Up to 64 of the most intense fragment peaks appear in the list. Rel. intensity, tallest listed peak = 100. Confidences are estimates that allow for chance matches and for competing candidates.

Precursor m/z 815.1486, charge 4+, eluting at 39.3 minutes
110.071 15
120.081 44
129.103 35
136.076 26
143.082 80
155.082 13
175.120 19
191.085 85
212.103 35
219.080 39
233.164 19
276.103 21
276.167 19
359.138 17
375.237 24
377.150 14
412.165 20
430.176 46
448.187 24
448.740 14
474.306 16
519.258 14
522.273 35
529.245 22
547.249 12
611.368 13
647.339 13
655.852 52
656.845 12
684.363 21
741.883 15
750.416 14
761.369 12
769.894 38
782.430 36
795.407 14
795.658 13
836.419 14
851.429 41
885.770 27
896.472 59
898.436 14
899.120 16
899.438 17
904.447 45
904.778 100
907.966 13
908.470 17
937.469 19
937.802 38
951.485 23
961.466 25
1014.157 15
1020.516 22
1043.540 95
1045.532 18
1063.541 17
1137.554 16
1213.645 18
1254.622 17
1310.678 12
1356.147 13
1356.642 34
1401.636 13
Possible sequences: {"SMGTAVGFSFFSHSIYGGGGPGIFNGNHVVTR": 0.99}
Mods: none; Formula: C147H213N41O42S; Calculated monoisotopic mass: 3256.5513 Da; Bond coverage: 22 of 31; Source protein: Methyl-coenzyme M reductase subunit beta (mcrB, Q6LWZ9); Protein positions: 352-383; Organism: Methanococcus maripaludis; Order not shown by the fragments: S1-M2, G7-F8, S9-F11, S12-H13, G22-I23, G26-N27
Identified fragments: y1 = 175.120, y2 = 276.167, y3 = 375.237, y4 = 474.306, y5 = 611.368, y7 = 782.430, y8 = 896.472, y8^2+ = 448.740, y9 = 1043.540, y9^2+ = 522.273, y11 = 1213.645, y12^2+ = 655.852, y13^2+ = 684.363, y16^2+ = 769.894, y17^2+ = 851.429, y18^2+ = 907.966, y19^2+ = 951.485, y21^2+ = 1063.541, y24^3+ = 836.419, y26^2+ = 1356.147, y26^3+ = 904.447, y27^3+ = 937.469, b2 = 219.080, b3 = 276.103, b4 = 377.150, b5 = 448.187, b6 = 547.249, y12-NH3^2+ = 647.339, b4-H2O = 359.138, b5-H2O = 430.176, b6-H2O = 529.245, a2 = 191.085, a6 = 519.258, int(GP) = 155.082, int(GGP) = 212.103, imm(H) = 110.071, imm(F) = 120.081, imm(Y) = 136.076, y26^3+ iso1 = 904.778, y18^2+ iso1 = 908.470, y27^3+ iso1 = 937.802, y26^2+ iso1 = 1356.642

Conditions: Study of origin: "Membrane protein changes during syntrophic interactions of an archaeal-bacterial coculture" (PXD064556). Species listed for the study: Nitratidesulfovibrio vulgaris str. Hildenborough and Methanococcus maripaludis S2. Sample details: treatment: monoculture; material: whole cells; medium: CCMA medium, anaerobic, 37 °C; time: stationary phase. Digested with trypsin. The fragmentation method was HCD, and the measurements were made on Orbitrap Exploris 480.